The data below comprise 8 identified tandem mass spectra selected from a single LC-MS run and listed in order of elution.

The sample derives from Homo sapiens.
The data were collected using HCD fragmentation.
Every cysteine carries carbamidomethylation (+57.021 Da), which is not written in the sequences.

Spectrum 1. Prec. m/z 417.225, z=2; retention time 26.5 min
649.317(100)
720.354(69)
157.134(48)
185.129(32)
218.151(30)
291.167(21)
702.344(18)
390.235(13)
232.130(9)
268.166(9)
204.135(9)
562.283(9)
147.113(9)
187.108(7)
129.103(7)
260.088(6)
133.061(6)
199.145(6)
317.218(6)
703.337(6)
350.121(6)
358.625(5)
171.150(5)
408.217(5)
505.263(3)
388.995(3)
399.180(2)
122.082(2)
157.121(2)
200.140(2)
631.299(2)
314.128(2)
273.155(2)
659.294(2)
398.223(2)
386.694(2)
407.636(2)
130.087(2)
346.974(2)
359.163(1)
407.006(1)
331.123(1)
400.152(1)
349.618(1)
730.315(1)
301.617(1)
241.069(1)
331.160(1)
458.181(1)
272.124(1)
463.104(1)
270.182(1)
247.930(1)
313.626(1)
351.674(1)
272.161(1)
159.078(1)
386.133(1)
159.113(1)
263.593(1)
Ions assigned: 129.103 y1-H2O; 130.087 y1-NH3; 147.113 y1; 157.134 a2; 159.078 AS internal; 185.129 b2; 187.108 y2-NH3; 204.135 y2; 260.088 SGD internal; 272.124 GDV internal; 272.161 b3; 273.155 y3-H2O; 291.167 y3; 331.123 ASGD internal; 351.674 y8-H2O²⁺; 390.235 y4; 408.217 parent-H2O²⁺; 505.263 y5; 562.283 y6; 649.317 y7; 702.344 y8-H2O; 720.354 y8
Ranked matches:
- IASGDVSGK - secure, 99%
Modified residues: none
Observed mass: 832.435 Da

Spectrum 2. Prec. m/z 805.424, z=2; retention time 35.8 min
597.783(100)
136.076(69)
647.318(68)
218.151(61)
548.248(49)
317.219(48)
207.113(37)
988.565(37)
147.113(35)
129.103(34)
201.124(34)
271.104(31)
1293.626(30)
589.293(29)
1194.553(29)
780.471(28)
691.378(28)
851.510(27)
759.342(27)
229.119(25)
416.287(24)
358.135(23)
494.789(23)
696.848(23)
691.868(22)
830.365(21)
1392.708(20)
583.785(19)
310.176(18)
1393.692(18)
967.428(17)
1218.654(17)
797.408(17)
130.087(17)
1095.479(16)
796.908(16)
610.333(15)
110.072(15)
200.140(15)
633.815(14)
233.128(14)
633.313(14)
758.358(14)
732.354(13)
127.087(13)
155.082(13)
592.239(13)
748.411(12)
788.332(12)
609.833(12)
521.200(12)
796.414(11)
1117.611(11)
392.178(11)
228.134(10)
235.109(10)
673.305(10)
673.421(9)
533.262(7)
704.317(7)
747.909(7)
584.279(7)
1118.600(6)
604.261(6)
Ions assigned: 110.072 immonium H; 129.103 y1-H2O; 130.087 y1-NH3; 136.076 immonium Y; 147.113 y1; 200.140 y2-H2O; 201.124 a2; 218.151 y2; 228.134 QV internal; 229.119 b2; 317.219 y3; 392.178 b3; 416.287 y4; 494.789 y9²⁺; 548.248 b9²⁺; 597.783 b10²⁺; 604.261 b5-H2O; 609.833 y11²⁺; 610.333 y11²⁺ isotope; 647.318 b11²⁺; 696.848 b12²⁺; 747.909 y13²⁺; 759.342 b6; 780.471 y7; 796.414 parent-H2O²⁺; 796.908 parent-NH3²⁺; 797.408 parent-NH3²⁺ isotope; 830.365 b7; 851.510 y8; 967.428 b8; 988.565 y9; 1095.479 b9; 1117.611 y10; 1194.553 b10; 1218.654 y11; 1293.626 b11; 1392.708 b12
Ranked matches:
- DIYTEHAHQVVVAK - secure, 99%
Modified residues: none
Observed mass: 1608.833 Da

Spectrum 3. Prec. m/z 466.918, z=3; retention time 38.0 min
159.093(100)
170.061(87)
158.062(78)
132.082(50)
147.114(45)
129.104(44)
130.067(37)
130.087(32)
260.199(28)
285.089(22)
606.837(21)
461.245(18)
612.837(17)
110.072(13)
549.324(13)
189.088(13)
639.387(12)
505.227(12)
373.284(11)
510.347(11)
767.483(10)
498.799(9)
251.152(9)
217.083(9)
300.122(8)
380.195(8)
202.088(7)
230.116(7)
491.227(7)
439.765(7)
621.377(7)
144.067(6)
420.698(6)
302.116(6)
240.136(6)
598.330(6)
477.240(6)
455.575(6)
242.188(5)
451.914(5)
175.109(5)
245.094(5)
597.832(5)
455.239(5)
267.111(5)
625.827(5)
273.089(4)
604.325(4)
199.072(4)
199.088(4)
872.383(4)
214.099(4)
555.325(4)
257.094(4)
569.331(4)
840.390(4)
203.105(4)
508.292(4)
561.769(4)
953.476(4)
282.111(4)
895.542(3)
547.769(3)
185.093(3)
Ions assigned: 110.072 immonium H; 129.104 y1-H2O; 130.087 y1-NH3; 147.114 y1; 159.093 immonium W; 175.109 TT-CO internal; 185.093 TT-H2O internal; 189.088 DT-CO internal; 199.072 DT-H2O internal; 203.105 TT internal; 217.083 DT internal; 230.116 TQ internal; 242.188 y2-H2O; 251.152 HL internal; 260.199 y2; 267.111 EH internal; 302.116 b2; 373.284 y3; 380.195 EHL internal; 439.765 y7-NH3²⁺; 461.245 parent-NH3³⁺; 498.799 y8²⁺; 505.227 b8-NH3²⁺; 508.292 KEHL internal; 510.347 y4; 549.324 y9²⁺; 561.769 b9-NH3²⁺; 597.832 y10-H2O²⁺; 598.330 y10-NH3²⁺; 606.837 y10²⁺; 621.377 y5-H2O; 639.387 y5; 767.483 y6; 872.383 b7-NH3; 895.542 y7
Ranked matches:
- WDTTQKEHLLK - secure, 99%
Modified residues: none
Observed mass: 1397.732 Da

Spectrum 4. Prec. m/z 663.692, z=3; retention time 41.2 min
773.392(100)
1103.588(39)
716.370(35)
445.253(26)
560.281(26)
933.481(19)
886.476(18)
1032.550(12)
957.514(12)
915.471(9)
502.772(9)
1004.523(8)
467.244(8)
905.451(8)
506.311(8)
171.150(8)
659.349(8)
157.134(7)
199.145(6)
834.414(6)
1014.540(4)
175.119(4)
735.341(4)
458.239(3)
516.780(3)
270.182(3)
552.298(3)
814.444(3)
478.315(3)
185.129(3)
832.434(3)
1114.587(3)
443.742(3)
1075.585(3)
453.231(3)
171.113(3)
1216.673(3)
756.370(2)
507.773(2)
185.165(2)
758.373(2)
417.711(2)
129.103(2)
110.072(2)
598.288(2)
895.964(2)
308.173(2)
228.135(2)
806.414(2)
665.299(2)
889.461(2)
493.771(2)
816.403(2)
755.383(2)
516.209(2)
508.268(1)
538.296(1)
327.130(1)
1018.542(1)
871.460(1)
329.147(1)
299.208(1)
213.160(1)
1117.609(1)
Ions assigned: 110.072 immonium H; 157.134 AI-CO internal; 171.113 VA internal; 171.150 a2; 175.119 y1; 185.129 AI internal; 199.145 b2; 228.135 IGG internal; 270.182 b3; 308.173 AVH internal; 327.130 PGGD internal; 329.147 GGVD internal; 443.742 y9²⁺; 445.253 y4; 458.239 b10-H2O²⁺; 467.244 b10²⁺; 478.315 a5; 506.311 b5; 507.773 b11-H2O²⁺; 516.780 b11²⁺; 552.298 b12²⁺; 560.281 y5; 659.349 y6; 716.370 y7; 755.383 y8-H2O; 756.370 y8-NH3; 773.392 y8; 832.434 b9; 886.476 y9; 895.964 y19²⁺; 915.471 b10-H2O; 933.481 b10; 957.514 y10; 1014.540 b11-H2O; 1032.550 b11; 1103.588 b12; 1216.673 b13
Ranked matches:
- VVAVHPGGDTVAIGGVDGNVR - secure, 99%
Modified residues: none
Observed mass: 1988.054 Da

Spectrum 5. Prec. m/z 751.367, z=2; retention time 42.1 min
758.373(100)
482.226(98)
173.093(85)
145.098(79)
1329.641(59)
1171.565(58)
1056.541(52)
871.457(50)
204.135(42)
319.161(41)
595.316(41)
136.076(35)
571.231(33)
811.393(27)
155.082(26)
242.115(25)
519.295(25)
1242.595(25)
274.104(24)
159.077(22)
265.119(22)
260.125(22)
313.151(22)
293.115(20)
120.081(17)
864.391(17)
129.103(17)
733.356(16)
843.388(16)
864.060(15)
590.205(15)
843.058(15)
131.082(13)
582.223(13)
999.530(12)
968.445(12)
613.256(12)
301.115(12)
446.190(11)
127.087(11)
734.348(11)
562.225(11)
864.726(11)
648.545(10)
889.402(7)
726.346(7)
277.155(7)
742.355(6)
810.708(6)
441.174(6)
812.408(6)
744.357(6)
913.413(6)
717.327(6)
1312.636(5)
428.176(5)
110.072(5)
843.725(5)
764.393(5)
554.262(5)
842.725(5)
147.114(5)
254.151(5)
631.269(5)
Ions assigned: 129.103 y1-H2O; 131.082 AS-CO internal; 136.076 immonium Y; 145.098 a2; 147.114 y1; 155.082 b2-H2O; 159.077 AS internal; 173.093 b2; 204.135 y2; 242.115 b3-H2O; 260.125 b3; 274.104 SAD internal; 277.155 IY internal; 301.115 DGQ internal; 313.151 b4-H2O; 319.161 y3; 428.176 b5-H2O; 446.190 b5; 482.226 y4; 595.316 y5; 613.256 b7-H2O; 631.269 b7; 726.346 b8-H2O; 742.355 parent-H2O²⁺; 744.357 b8; 758.373 y6; 871.457 y7; 889.402 b9-H2O; 1056.541 y9; 1171.565 y10; 1242.595 y11; 1329.641 y12
Ranked matches:
- TASADGQIYIYDGK - secure, 99%
Modified residues: none
Observed mass: 1500.719 Da

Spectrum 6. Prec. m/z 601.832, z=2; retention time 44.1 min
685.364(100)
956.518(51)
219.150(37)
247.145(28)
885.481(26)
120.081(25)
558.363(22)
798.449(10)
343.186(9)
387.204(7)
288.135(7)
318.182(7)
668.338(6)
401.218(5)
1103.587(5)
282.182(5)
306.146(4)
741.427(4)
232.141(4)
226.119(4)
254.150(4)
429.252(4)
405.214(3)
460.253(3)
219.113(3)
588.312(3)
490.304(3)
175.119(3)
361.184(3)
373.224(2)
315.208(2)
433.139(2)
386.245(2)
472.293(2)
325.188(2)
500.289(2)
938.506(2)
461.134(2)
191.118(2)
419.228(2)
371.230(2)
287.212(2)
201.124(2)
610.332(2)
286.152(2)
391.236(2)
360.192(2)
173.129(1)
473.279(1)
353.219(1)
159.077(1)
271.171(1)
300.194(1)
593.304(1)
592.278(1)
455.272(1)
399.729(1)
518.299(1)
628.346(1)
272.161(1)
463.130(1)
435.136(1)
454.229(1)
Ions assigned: 120.081 immonium F; 159.077 AS internal; 173.129 SL-CO internal; 191.118 FA-CO internal; 201.124 SL internal; 219.113 FA internal; 219.150 a2; 226.119 PQ internal; 232.141 y2; 247.145 b2; 254.150 ASL-H2O internal; 272.161 ASL internal; 286.152 ER internal; 288.135 FAS-H2O internal; 306.146 FAS internal; 318.182 b3; 325.188 PQV internal; 343.186 y6²⁺; 361.184 y3; 387.204 b4-H2O; 399.729 y7²⁺; 405.214 b4; 419.228 FASL internal; 454.229 PQVE internal; 460.253 y4; 490.304 a5; 500.289 b5-H2O; 518.299 b5; 588.312 y5; 610.332 PQVER internal; 668.338 y6-NH3; 685.364 y6; 798.449 y7; 885.481 y8; 938.506 y9-H2O; 956.518 y9; 1103.587 y10
Ranked matches:
- VFASLPQVERG - secure, 99%
Modified residues: none
Observed mass: 1201.649 Da

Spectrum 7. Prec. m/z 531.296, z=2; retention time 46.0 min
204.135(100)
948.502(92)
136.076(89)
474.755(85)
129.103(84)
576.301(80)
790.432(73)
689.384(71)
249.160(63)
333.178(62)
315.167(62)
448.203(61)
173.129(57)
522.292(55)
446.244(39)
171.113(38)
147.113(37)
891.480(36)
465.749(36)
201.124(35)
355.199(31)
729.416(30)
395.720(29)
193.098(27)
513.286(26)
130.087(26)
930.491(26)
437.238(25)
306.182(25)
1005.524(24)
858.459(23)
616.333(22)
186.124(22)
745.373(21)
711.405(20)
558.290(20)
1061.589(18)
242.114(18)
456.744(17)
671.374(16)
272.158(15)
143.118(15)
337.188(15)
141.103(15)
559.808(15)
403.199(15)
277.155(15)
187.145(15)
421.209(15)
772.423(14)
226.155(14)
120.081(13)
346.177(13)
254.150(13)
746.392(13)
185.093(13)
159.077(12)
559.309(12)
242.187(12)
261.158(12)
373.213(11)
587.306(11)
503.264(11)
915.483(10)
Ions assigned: 129.103 y1-H2O; 130.087 y1-NH3; 143.118 a2; 147.113 y1; 159.077 GT internal; 171.113 b2; 186.124 y2-H2O; 204.135 y2; 242.187 LK internal; 254.150 b3-H2O; 272.158 b3; 315.167 y3-H2O; 333.178 y3; 355.199 b4-H2O; 373.213 b4; 395.720 y7²⁺; 437.238 y8-H2O²⁺; 446.244 y8²⁺; 448.203 y4; 465.749 y9-H2O²⁺; 474.755 y9²⁺; 522.292 parent-H2O²⁺; 558.290 y5-H2O; 576.301 y5; 671.374 y6-H2O; 689.384 y6; 711.405 b7-H2O; 729.416 b7; 772.423 y7-H2O; 790.432 y7; 858.459 b8; 891.480 y8; 915.483 b9; 930.491 y9-H2O; 948.502 y9; 1061.589 parent
Ranked matches:
- LGTTLKDEGK - secure, 99%
Modified residues: none
Observed mass: 1060.577 Da

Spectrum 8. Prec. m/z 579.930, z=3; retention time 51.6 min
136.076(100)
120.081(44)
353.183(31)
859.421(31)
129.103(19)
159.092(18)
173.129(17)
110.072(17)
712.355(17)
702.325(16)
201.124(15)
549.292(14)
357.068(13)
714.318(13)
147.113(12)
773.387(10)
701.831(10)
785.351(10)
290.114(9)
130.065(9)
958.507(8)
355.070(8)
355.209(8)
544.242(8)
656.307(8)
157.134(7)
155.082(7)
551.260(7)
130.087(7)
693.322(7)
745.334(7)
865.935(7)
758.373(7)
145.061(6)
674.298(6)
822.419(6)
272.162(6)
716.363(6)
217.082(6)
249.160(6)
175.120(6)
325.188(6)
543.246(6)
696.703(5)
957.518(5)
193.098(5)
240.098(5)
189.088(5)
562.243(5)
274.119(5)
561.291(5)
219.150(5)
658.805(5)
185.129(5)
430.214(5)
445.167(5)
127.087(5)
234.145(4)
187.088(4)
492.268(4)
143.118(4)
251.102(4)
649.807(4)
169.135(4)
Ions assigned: 110.072 immonium H; 120.081 immonium F; 129.103 y1-H2O; 130.087 y1-NH3; 136.076 immonium Y; 145.061 a2; 147.113 y1; 189.088 SE-CO internal; 201.124 y2-NH3; 217.082 SE internal; 251.102 YS internal; 355.209 y3; 430.214 y7²⁺; 445.167 SENN internal; 492.268 y4; 549.292 y5; 649.807 y11-NH3²⁺; 693.322 y12-NH3²⁺; 701.831 y12²⁺; 712.355 y6; 859.421 y7
Ranked matches:
- DGYSENNVFYGHHAK - secure, 99%
Modified residues: none
Observed mass: 1736.768 Da